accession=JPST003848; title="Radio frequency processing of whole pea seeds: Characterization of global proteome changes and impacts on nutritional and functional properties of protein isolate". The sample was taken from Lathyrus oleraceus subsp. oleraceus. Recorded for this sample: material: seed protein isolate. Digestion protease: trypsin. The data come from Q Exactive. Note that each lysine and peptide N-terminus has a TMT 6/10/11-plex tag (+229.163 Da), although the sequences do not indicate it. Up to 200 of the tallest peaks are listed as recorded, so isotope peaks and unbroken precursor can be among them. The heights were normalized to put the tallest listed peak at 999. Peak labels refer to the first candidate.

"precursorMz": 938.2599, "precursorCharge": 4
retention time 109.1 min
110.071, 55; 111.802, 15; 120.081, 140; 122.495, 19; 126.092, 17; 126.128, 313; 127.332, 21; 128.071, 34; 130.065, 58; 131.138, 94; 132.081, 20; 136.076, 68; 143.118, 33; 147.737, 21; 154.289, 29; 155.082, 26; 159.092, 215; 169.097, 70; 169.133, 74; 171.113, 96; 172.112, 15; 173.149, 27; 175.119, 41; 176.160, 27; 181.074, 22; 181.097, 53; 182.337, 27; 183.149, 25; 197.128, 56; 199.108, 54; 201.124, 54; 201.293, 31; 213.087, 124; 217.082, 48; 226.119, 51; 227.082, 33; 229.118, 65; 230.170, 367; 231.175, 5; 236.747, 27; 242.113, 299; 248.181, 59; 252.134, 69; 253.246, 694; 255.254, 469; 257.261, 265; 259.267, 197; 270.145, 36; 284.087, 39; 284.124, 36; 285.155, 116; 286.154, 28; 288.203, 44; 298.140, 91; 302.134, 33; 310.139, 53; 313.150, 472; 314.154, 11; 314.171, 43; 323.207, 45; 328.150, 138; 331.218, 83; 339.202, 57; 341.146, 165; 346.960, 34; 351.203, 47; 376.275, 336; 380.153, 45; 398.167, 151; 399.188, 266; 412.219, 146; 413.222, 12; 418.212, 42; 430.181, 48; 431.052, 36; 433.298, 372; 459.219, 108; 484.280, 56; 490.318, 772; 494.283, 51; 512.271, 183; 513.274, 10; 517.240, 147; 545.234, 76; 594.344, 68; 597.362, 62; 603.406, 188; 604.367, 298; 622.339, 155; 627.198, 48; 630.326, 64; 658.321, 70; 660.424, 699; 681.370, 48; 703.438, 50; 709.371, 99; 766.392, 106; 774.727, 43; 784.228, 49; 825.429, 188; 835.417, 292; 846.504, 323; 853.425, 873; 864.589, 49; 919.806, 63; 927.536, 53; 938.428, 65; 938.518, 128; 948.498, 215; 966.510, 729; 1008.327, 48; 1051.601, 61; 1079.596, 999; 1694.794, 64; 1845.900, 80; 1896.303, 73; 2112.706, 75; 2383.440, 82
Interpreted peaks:
| m/z | ion |
|---|---|
| 120.081 | immonium F |
| 126.128 | reporter |
| 131.138 | reporter |
| 136.076 | immonium Y |
| 143.118 | internal-GL-CO |
| 159.092 | immonium W |
| 171.113 | internal-GL |
| 181.097 | internal-PT-H2O |
| 199.108 | internal-PT |
| 201.124 | internal-SL |
| 213.087 | internal-PD |
| 217.082 | internal-SE |
| 229.118 | internal-EV |
| 230.170 | cleaved tag |
| 231.175 | cleaved tag+i |
| 284.124 | internal-TEA-H2O |
| 285.155 | internal-GLGG |
| 286.154 | internal-VW |
| 302.134 | internal-TEA |
| 310.139 | internal-PTE-H2O |
| 314.171 | internal-EAL |
| 328.150 | internal-PTE |
| 331.218 | b(1) |
| 341.146 | internal-PDQ |
| 376.275 | y(1) |
| 398.167 | internal-PDQG |
| 399.188 | internal-PTEA |
| 433.298 | y(2) |
| 490.318 | y(3) |
| 494.283 | b(2) |
| 512.271 | internal-PTEAL |
| 513.274 | internal-PTEAL+i |
| 545.234 | internal-PDQGF |
| 594.344 | a(3) |
| 603.406 | y(4) |
| 622.339 | b(3) |
| 658.321 | internal-PDQGFL |
| 660.424 | y(5) |
| 709.371 | b(4) |
| 766.392 | b(5) |
| 825.429 | a(6) |
| 835.417 | b(6)-H2O |
| 846.504 | y(6) |
| 853.425 | b(6) |
| 938.518 | a(7) |
| 948.498 | b(7)-H2O |
| 966.510 | b(7) |
| 1051.601 | a(8) |
| 1079.596 | b(8) |
Hits: {"TYQSGSLLPDQGFLPTEALISEVEVWGLGGK": "90%"}
PTMs: only the fixed ones
Molecular formula: C166[13C]8H271N37[15N]2O52
Theoretical neutral mass: 3748.9969 Da
Matched intensity: 63%
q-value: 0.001
Protein match: TLDc domain-containing protein (KIW84_052019, A0A9D5AEN9)
Position in protein: 451-481
Protein's organism: Pisum sativum
Order not shown by the fragments: P9-V25